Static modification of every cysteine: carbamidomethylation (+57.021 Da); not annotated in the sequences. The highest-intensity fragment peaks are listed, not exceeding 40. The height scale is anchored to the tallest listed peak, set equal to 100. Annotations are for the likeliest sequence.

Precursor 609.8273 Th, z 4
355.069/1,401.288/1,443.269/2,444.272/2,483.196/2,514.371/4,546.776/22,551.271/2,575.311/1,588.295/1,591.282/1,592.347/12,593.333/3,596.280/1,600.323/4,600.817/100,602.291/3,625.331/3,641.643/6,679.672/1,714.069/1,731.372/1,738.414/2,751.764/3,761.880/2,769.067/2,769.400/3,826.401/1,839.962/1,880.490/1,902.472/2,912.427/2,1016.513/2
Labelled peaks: 641.64 b17^3 | 514.37 y4 | 769.40 b20^3 iso1 | 912.43 b16^2 | 551.27 b14^3 | 769.07 b20^3 | 761.88 b13^2 | 731.37 b19^3 | 401.29 y3 | 826.40 b14^2
Interpretation: TCRPGRPVNQQDIEGDVIRLL, 0.90
Modified residues: only the fixed ones
Chemical formula: C102H174N34O33S
Theoretical neutral mass: 2435.2703 Da
Mass error: +4.0 ppm
Share of listed intensity explained: 12%
Bond coverage: 7 of 20
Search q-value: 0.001
Organism: Chlamydomonas reinhardtii
Neutral mass: 2435.280 Da
Residues the ladder does not order: T1-I13, G15-D16

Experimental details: Species sampled: Chlamydomonas reinhardtii. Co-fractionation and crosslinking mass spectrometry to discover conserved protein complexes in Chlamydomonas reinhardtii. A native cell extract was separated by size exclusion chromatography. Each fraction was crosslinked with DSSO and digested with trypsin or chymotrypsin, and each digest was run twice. Sample conditions: run type: fraction series; strain: UTEX 90; material: whole-cell native extract; treatment: DSSO crosslinking (0.5 mM, 1 hour); extract: size exclusion chromatography fraction of native extract; fraction: SEC fraction 14. Digestion enzyme: chymotrypsin. The instrument in this experiment was Orbitrap Fusion Lumos; ions were fragmented by CID.